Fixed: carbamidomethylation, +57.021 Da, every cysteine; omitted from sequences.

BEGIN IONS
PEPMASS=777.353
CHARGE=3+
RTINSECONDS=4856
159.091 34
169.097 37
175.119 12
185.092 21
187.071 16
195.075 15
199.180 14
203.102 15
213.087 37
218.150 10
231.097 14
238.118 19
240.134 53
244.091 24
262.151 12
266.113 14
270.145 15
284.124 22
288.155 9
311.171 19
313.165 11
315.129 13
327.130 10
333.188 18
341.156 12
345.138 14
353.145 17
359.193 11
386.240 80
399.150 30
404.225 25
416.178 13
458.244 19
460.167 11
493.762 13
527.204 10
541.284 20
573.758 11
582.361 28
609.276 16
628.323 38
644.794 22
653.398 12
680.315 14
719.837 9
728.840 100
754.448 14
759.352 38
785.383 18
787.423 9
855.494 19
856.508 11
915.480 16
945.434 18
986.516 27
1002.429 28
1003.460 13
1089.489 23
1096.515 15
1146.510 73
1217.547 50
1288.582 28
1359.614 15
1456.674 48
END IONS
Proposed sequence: ETADQTDLPAAAGSGWMSHAASR - high, 99%
Formula: C96H148N30O36S | Monoisotopic mass: 2329.0393 Da | Matched intensity: 65% | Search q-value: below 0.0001 | Precursor neutral mass: 2329.037 Da | Order not shown by the fragments: E1-T2, A3-D7, S14-G15, M17-S18
Peak annotations:
  159.091 imm. W
  169.097 internal-PA
  175.119 y1
  187.071 internal-AD
  203.102 a2
  213.087 b2-H2O
  231.097 b2
  240.134 internal-PAA
  244.091 internal-DQ
  262.151 y2
  284.124 b3-H2O
  311.171 internal-PAAA
  315.129 internal-ADQ
  327.130 internal-DQT-H2O
  333.188 y3
  345.138 internal-DQT
  399.150 b4-H2O
  404.225 y4
  416.178 internal-TADQ
  460.167 internal-DQTD
  527.204 b5-H2O
  541.284 y5
  573.758 y11^2
  609.276 y12^2
  644.794 y13^2
  680.315 y14^2
  719.837 y15-H2O^2
  728.840 y15^2
  759.352 y7
  785.383 y16^2
  945.434 y8
  1089.489 y10
  1146.510 y11
  1217.547 y12
  1288.582 y13
  1359.614 y14
  1456.674 y15
Likely co-fragmented peptide: ILGHASHAQAPGWFTTAPVPAAK, 3+, precursor 776.75. Ions: y2 218.150, y4 386.240, y6 582.361, y7 653.398, y8 754.448, b8 787.423, y9 855.494, b9 915.480, b10 986.516

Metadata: The study's record names Alteromonas macleodii and Ruegeria pomeroyi DSS-3. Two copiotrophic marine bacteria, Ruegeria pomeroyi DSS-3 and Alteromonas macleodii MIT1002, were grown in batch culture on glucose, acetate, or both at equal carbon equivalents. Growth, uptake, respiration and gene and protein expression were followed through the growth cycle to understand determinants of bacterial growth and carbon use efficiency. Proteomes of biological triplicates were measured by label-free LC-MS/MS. Conditions of this sample: strain: DSS-3; material: cells; medium: glucose + acetate. Proteolysis: trypsin. The mass spectrometer used for acquisition was Orbitrap Fusion.